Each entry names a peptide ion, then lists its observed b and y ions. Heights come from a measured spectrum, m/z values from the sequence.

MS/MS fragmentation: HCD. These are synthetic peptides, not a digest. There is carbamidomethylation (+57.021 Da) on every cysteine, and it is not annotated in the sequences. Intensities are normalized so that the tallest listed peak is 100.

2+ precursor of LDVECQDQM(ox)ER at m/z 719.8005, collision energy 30
175.119	16	y1
229.118	86	b2
304.162	15	y2
328.187	31	b3
411.674	1	y6++
451.197	19	y3
457.229	15	b4
491.689	29	y7++
556.211	7	y8++
579.255	30	y4
605.745	10	y9++
617.260	5	b5
663.258	1	y10++
694.282	52	y5
745.319	2	b6
822.341	51	y6
860.345	2	b7
982.372	100	y7
1111.414	66	y8
1210.483	17	y9
1325.510	11	y10

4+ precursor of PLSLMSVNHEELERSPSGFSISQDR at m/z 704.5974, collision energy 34
175.119	48	y1
211.144	47	b2
298.176	23	b3
411.260	6	b4
505.237	18	y4
618.321	8	y5
629.333	4	b6
658.649	9	y17+++
668.834	9	y12++
696.663	8	y18+++
705.353	100	y6
729.686	5	y19+++
733.355	11	y13++
733.356	11	b20+++
758.696	15	y20+++
789.897	12	y14++
802.377	27	y21+++
840.071	15	y22+++
854.418	28	y15++
869.082	50	y23+++
906.777	14	y24+++
909.442	7	y8
918.940	29	y16++
979.503	7	b9
987.469	25	y17++
1044.491	29	y18++
1093.527	12	y10
1094.025	5	y19++
1137.541	26	y20++
1180.559	8	y11
1203.061	14	y21++

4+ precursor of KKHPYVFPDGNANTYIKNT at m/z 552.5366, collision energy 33
120.066	17	y1
129.102	100	b2++
234.108	7	y2
238.147	1	y4++
246.158	1	b4++
257.197	7	b2
319.679	2	y5++
327.690	5	b5++
362.203	21	y3
370.203	1	y6++
371.534	1	b9+++
377.224	8	b6++
394.256	8	b3
450.758	23	b7++
452.235	1	b12+++
462.743	1	y8++
475.287	15	y4
499.285	3	b8++
523.932	1	b14+++
556.798	7	b9++
585.309	11	b10++
638.351	7	y5
642.330	15	b11++
654.372	2	b5
677.849	8	b12++
734.870	3	b13++
777.383	2	y14++
785.394	2	b14++
853.441	2	y7
900.509	5	b7
924.479	1	y8
1169.610	1	b10

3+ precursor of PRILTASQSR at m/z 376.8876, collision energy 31
175.119	41	y1
240.668	10	b4++
254.161	38	b2
262.151	35	y2
291.192	9	b5++
367.245	32	b3
390.210	37	y3
477.242	100	y4
480.329	46	b4
548.279	66	y5
581.377	26	b5
649.326	20	y6
652.414	11	b6

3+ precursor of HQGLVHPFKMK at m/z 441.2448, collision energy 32
147.113	50	y1
266.125	38	b2
278.153	30	y2
323.146	11	b3
325.688	34	y5++
336.682	16	b6++
385.209	9	b7++
394.218	9	y6++
406.248	22	y3
436.230	48	b4
458.743	6	b8++
522.791	5	b9++
528.805	9	y9++
535.299	100	b5
553.317	26	y4
588.311	4	b10++
650.369	70	y5
672.358	20	b6
769.410	6	b7
787.428	4	y6

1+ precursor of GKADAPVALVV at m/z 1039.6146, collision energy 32
186.124	11	b2
217.155	4	y2
257.161	9	b3
372.188	18	b4
401.276	2	y4
443.225	57	b5
540.278	9	b6
597.397	43	y6
639.346	51	b7
668.434	7	y7
710.383	67	b8
823.467	100	b9
922.536	79	b10